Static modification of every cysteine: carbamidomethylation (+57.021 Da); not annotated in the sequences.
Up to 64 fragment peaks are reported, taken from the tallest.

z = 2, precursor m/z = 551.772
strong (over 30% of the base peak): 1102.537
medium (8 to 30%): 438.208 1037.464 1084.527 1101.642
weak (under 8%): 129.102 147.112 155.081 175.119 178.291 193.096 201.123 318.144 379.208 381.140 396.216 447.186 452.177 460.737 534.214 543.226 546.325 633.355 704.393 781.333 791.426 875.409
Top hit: (-17.03)-QAESASEAAKK
Certainty: fairly confident
Modified residues: cyclisation to pyroglutamate on the N-terminus; Elemental formula: C45H75N13O19; Intensity explained: 68%; Bond coverage: 6 of 10; From protein: B-cell receptor-associated protein 31 (Bcap31, Q61335); Location: 139-149; Order not shown by the fragments: Q1-A2, E7-K10
Annotated peaks: 129.102 is y1-H2O, 147.112 is y1, 155.081 is a2, 381.140 is b4-H2O, 396.216 is y8²⁺, 452.177 is b5-H2O, 460.737 is y9²⁺, 546.325 is y5, 633.355 is y6, 704.393 is y7, 791.426 is y8, 1102.537 is precursor

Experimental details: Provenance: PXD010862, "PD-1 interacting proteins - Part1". This sample is of Mus musculus origin. The sample: material: CD4+ effector T cells; extract: Strep-Tactin affinity purification of PD-1 complexes. Digest: trypsin. Instrument for these spectra: Orbitrap Fusion Lumos. The software merged each recognised isotope cluster into one peak at charge 1.